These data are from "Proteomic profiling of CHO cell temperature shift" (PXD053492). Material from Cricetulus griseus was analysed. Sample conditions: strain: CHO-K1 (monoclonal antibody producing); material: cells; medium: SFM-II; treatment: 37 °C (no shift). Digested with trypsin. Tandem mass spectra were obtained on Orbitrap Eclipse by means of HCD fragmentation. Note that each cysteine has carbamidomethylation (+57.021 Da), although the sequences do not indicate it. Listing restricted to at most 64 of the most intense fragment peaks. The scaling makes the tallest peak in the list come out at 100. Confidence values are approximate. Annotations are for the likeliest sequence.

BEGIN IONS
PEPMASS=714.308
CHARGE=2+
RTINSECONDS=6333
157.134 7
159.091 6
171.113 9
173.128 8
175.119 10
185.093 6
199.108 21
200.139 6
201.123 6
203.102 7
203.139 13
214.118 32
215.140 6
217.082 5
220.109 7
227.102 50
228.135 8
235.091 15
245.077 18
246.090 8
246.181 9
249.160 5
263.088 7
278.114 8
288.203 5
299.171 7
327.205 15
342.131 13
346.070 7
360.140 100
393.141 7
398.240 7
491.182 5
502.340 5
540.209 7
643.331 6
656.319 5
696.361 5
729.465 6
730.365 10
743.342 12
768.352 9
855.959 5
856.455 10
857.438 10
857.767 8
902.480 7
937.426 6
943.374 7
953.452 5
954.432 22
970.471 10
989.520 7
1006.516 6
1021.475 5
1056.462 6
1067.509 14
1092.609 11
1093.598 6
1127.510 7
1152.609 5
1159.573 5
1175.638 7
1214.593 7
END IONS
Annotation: 263.088: y2 +ED, 360.140: y3 +P, 491.182: y4 +M, 214.118: b2 +VN, 327.205: b3 +I, 398.240: b4 +A, 245.077: y2-H2O, 342.131: y3-H2O, 299.171: int NIA, 393.141: int NYD, 540.209: int FNYD
Top hit: VNIAFNYDMPED (confidence 99%)
Intensity explained: 32%; Bonds covered: 6 of 11; Residues the ladder does not order: V1-N2, F5-D8, E11-D12